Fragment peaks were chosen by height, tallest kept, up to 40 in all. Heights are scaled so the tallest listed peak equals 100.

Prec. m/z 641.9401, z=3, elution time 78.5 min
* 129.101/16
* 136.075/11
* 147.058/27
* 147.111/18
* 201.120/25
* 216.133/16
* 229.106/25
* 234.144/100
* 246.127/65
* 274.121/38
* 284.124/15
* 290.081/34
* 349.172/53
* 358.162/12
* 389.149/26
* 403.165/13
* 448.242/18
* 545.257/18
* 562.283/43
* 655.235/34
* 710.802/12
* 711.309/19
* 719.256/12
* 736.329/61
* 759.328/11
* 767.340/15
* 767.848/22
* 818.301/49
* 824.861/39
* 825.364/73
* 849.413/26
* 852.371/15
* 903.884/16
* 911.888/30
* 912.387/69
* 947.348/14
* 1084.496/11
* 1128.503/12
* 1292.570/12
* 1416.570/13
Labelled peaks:
ion	m/z
y1-H2O+	129.101
immonium Y	136.075
y1+	147.111
y2-H2O+	216.133
y2+	234.144
a2+	246.127
b2+	274.121
int. C[+71.0371]D	290.081
y3+	349.172
b3+	389.149
int. C[+71.0371]DI	403.165
y4+	448.242
y5-NH3+	545.257
y5+	562.283
b5+	655.235
y6+	736.329
y12-H2O++	759.328
b6+	818.301
y7+	849.413
b7+	947.348
Sequence: VC(+71.04)DIEYEQLC(+71.04)NVDSK, carrying an aluminium ion in place of three protons (+23.958 Da) at an undetermined site
Probability: 40%
Observed mass: 1922.798 Da

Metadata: Sample details: organism: Saccharomyces cerevisiae. The digest was prepared with trypsin. Fragmentation method: HCD.